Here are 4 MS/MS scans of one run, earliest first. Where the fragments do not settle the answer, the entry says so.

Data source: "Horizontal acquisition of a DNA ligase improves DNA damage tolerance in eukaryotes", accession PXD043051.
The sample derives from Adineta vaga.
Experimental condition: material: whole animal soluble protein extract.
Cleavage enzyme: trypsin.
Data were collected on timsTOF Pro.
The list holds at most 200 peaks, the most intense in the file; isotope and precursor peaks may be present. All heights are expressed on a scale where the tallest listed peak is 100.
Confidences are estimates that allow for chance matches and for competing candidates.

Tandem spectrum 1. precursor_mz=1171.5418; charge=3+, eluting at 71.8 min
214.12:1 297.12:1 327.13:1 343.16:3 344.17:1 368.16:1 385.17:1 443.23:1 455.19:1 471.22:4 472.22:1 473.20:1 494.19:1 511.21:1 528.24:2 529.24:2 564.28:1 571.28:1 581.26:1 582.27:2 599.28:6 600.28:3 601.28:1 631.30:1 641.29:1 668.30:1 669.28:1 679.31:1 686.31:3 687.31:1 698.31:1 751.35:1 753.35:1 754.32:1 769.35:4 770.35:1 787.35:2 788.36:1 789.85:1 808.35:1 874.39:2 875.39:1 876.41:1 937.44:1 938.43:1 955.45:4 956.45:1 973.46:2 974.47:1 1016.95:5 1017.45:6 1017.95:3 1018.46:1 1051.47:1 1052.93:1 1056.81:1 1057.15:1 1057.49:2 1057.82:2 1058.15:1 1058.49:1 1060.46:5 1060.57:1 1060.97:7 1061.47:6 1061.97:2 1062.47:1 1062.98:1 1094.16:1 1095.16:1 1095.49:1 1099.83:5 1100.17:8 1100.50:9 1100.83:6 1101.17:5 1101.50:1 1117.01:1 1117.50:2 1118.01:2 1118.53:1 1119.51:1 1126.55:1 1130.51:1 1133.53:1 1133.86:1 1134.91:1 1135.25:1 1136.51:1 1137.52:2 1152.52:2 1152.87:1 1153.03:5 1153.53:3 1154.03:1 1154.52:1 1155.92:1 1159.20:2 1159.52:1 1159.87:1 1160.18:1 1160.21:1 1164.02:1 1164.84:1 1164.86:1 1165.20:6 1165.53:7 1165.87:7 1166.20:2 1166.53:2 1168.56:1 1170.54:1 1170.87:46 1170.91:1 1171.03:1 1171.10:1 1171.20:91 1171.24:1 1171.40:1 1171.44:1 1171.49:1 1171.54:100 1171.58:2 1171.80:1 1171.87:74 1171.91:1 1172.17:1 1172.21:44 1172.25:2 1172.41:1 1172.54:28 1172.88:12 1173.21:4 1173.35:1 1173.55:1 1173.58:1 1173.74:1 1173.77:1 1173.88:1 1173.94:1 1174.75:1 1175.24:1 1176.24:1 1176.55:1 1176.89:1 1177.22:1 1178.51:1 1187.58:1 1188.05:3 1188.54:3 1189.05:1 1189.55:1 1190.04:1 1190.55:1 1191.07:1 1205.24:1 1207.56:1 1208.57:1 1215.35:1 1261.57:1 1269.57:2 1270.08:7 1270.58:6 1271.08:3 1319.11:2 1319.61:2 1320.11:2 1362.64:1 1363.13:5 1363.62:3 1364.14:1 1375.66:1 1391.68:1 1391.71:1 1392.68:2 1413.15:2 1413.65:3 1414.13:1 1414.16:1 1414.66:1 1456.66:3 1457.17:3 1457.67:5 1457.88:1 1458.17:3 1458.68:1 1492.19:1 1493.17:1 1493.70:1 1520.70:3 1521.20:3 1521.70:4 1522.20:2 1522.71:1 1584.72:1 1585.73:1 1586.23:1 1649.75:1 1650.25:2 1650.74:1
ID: NVEQGASTSVYAALAPELDNHGGEYLENC[Trioxidation]AVSR, probability 25%
Fragment annotation: 1414.13 [y26^2+], 1493.17 [y28^2+], 1585.73 [y30^2+], 1100.50 [y31^3+], 214.12 [b2], 343.16 [b3], 471.22 [b4], 528.24 [b5], 599.28 [b6], 686.31 [b7], 787.35 [b8], 874.39 [b9], 973.46 [b10], 1136.51 [b11], 1207.56 [b12], 1391.68 [b14], 1016.95 [y18-18^2+], 1052.93 [y19-17^2+], 511.21 [b5-17], 581.26 [b6-18], 668.30 [b7-18], 669.28 [b7-17], 769.35 [b8-18], 955.45 [b10-18], 1118.53 [b11-18], 1119.51 [b11-17], 1261.57 [b13-17], 1456.66 [b28-18^2+], 571.28 [a6], 1171.54 [precursor^3+], 344.17 [b3 iso1], 472.22 [b4 iso1], 600.28 [b6 iso1], 601.28 [b6 iso2], 687.31 [b7 iso1], 770.35 [b8-18 iso1], 788.36 [b8 iso1], 875.39 [b9 iso1], 956.45 [b10-18 iso1], 974.47 [b10 iso1], 1017.45 [y18-18^2+ iso1], 1017.95 [y18-18^2+ iso2], 1018.46 [y18-18^2+ iso3], 1100.83 [y31^3+ iso1], 1101.17 [y31^3+ iso2], 1101.50 [y31^3+ iso3], 1171.87 [precursor^3+ iso1], 1172.21 [precursor^3+ iso2], 1172.54 [precursor^3+ iso3], 1457.17 [b28-18^2+ iso1], 1457.67 [b28-18^2+ iso2], 1458.17 [b28-18^2+ iso3], 1586.23 [y30^2+ iso1]

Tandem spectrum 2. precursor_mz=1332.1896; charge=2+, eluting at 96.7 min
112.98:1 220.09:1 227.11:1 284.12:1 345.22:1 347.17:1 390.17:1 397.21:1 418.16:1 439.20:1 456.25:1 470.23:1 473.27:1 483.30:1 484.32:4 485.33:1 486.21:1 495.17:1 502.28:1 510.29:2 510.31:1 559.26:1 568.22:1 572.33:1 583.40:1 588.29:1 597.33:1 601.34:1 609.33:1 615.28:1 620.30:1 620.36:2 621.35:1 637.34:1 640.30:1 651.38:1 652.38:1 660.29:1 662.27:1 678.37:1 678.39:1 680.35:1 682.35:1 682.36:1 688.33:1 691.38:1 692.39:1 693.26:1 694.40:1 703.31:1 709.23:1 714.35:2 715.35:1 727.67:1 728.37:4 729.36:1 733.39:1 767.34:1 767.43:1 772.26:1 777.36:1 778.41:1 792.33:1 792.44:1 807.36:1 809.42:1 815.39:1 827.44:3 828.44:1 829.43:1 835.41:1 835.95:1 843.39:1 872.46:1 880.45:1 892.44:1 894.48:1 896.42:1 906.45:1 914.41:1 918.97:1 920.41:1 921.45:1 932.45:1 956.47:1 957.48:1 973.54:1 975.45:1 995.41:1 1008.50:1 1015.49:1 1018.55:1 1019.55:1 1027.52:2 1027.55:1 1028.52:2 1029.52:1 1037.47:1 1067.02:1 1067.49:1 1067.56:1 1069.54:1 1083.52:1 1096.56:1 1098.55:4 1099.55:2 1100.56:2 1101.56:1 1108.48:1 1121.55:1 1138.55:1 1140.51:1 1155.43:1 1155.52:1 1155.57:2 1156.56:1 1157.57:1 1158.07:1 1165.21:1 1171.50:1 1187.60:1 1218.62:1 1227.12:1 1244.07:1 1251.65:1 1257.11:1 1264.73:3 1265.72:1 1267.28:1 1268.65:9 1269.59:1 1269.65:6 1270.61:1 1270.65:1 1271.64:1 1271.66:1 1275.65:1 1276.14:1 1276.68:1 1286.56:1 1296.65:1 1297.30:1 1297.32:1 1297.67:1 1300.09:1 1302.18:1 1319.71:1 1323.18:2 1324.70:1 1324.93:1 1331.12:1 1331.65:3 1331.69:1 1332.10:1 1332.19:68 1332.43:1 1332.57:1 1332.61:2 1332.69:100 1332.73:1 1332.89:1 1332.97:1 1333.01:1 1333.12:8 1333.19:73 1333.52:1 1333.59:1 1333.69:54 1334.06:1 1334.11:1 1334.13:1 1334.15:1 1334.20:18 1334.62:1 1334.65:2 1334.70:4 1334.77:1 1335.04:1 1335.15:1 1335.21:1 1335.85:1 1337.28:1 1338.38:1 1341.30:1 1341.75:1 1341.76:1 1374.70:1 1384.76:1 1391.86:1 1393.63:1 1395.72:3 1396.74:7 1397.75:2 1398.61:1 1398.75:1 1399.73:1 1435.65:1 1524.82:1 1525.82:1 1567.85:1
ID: not identified

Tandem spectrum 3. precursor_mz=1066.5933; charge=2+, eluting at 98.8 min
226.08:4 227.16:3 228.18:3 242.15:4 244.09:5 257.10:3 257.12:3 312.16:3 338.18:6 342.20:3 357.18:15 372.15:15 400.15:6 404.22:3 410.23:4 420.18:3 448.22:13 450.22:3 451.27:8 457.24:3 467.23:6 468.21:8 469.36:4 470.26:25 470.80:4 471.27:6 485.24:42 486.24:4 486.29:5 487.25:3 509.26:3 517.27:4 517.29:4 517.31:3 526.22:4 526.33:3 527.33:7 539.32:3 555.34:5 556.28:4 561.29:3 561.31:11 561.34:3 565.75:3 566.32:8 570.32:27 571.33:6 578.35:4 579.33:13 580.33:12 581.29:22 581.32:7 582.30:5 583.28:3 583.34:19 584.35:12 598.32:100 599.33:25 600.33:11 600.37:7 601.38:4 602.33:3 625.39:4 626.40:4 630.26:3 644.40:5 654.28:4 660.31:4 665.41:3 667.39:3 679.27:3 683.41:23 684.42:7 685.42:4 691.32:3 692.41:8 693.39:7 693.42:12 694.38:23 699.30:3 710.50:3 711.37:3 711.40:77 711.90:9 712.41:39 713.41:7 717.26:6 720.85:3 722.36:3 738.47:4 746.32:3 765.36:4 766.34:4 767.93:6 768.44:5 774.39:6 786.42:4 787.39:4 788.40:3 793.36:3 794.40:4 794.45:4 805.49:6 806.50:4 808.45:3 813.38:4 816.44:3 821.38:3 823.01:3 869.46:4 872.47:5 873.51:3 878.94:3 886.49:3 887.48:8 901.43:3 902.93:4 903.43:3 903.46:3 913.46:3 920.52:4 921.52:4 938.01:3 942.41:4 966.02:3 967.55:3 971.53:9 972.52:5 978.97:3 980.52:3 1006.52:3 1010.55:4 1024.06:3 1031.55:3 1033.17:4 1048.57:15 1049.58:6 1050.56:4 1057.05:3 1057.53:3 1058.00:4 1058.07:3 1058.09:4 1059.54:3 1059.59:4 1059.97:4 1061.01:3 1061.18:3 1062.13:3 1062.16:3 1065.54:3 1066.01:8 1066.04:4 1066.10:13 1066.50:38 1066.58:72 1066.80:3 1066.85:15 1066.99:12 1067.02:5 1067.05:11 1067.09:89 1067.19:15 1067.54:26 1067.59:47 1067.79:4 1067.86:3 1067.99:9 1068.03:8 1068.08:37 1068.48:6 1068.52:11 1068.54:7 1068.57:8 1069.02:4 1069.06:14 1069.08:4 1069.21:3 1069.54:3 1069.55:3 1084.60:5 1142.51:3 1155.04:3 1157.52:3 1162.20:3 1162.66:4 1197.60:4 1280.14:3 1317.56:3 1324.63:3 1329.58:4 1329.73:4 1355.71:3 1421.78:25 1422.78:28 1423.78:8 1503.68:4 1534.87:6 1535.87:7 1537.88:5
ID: LQDQILPYLQDLLRIYQ, probability 99%
Fragment annotation: 579.33 [y4], 692.41 [y5], 805.49 [y6], 920.52 [y7], 1048.57 [y8], 1421.78 [y11], 1534.87 [y12], 767.93 [y12^2+], 242.15 [b2], 357.18 [b3], 485.24 [b4], 598.32 [b5], 711.40 [b6], 808.45 [b7], 971.53 [b8], 1084.60 [b9], 1031.55 [y8-17], 467.23 [b4-18], 468.21 [b4-17], 581.29 [b5-17], 693.39 [b6-18], 694.38 [b6-17], 1422.78 [b12-18], 1535.87 [b13-18], 457.24 [a4], 570.32 [a5], 683.41 [a6], 1058.07 [precursor-17^2+], 1066.58 [precursor^2+], 244.09 [internal QD], 342.20 [internal DLL], 372.15 [internal QDQ], 470.26 [internal DQIL], 471.27 [internal DQIL iso1], 486.24 [b4 iso1], 487.25 [b4 iso2], 571.33 [a5 iso1], 582.30 [b5-17 iso1], 599.33 [b5 iso1], 600.33 [b5 iso2], 712.41 [b6 iso1], 713.41 [b6 iso2], 768.44 [y12^2+ iso1], 806.50 [y6 iso1], 921.52 [y7 iso1], 972.52 [b8 iso1], 1049.58 [y8 iso1], 1423.78 [b12-18 iso1]

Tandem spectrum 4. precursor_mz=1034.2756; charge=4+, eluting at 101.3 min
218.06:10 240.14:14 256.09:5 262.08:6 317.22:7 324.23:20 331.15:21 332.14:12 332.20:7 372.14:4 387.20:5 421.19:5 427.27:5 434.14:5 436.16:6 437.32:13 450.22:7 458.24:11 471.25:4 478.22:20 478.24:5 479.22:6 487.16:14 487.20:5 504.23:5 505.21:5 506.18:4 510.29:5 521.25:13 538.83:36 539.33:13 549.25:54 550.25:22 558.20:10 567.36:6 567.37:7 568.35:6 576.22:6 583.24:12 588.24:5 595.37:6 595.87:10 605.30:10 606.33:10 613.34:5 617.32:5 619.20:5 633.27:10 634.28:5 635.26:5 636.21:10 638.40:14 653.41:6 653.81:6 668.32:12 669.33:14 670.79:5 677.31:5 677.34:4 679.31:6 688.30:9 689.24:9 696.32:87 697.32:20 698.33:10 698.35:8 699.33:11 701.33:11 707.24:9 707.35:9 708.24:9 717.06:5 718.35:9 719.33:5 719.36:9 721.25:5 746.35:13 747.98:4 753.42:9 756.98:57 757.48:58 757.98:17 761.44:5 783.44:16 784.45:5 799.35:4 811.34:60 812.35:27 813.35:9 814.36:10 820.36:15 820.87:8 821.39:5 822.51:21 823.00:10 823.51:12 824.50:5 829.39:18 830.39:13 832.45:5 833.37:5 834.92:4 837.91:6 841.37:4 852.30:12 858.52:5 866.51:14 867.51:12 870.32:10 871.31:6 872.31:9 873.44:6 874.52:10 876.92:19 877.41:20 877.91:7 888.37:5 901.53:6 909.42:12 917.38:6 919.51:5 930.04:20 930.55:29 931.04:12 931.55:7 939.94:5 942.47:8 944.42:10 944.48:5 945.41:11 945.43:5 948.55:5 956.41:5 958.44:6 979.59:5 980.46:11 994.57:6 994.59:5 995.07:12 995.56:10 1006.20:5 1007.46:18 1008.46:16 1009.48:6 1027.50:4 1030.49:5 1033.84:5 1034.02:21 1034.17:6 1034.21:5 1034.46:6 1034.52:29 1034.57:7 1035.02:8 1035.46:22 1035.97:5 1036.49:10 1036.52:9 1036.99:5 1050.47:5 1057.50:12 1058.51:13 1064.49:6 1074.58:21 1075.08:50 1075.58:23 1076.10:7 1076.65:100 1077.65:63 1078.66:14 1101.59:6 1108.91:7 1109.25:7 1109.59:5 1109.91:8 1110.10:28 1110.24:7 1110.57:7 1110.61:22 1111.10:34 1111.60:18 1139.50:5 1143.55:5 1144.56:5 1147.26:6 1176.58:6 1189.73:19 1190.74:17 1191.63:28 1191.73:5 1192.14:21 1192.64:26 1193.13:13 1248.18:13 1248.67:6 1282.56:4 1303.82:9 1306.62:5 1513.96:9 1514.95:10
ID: GC[Propionamide]VFAFDPVGSMTQQLYAC[Carbamidomethyl]EGSAMPLILPILDAHILGK, probability 70%
Fragment annotation: 317.22 [y3], 567.36 [y5], 638.40 [y6], 753.42 [y7], 866.51 [y8], 979.59 [y9], 1076.65 [y10], 538.83 [y10^2+], 1189.73 [y11], 595.37 [y11^2+], 756.98 [y14^2+], 822.51 [y15^2+], 901.53 [y17^2+], 930.04 [y18^2+], 994.57 [y19^2+], 1074.58 [y20^2+], 1110.10 [y21^2+], 1191.63 [y22^2+], 1248.18 [y23^2+], 832.45 [y23^3+], 331.15 [b3], 478.22 [b4], 549.25 [b5], 696.32 [b6], 811.34 [b7], 1007.46 [b9], 1064.49 [b10], 1282.56 [b12], 747.98 [y14-18^2+], 1101.59 [y21-17^2+], 450.22 [a4], 521.25 [a5], 668.32 [a6], 1036.49 [a10], 324.23 [internal PLI], 421.19 [internal C[Propionamide]VF], 434.14 [internal C[Carbamidomethyl]EGS], 437.32 [internal PLIL], 479.22 [b4 iso1], 539.33 [y10^2+ iso1], 550.25 [b5 iso1], 697.32 [b6 iso1], 698.33 [b6 iso2], 757.48 [y14^2+ iso1], 757.98 [y14^2+ iso2], 812.35 [b7 iso1], 813.35 [b7 iso2], 823.00 [y15^2+ iso1], 823.51 [y15^2+ iso2], 867.51 [y8 iso1], 930.55 [y18^2+ iso1], 995.07 [y19^2+ iso1], 1008.46 [b9 iso1], 1075.08 [y20^2+ iso1], 1075.58 [y20^2+ iso2], 1077.65 [y10 iso1], 1078.66 [y10 iso2], 1110.61 [y21^2+ iso1], 1111.10 [y21^2+ iso2], 1111.60 [y21^2+ iso3], 1190.74 [y11 iso1], 1192.14 [y22^2+ iso1], 1192.64 [y22^2+ iso2], 1193.13 [y22^2+ iso3], 1248.67 [y23^2+ iso1]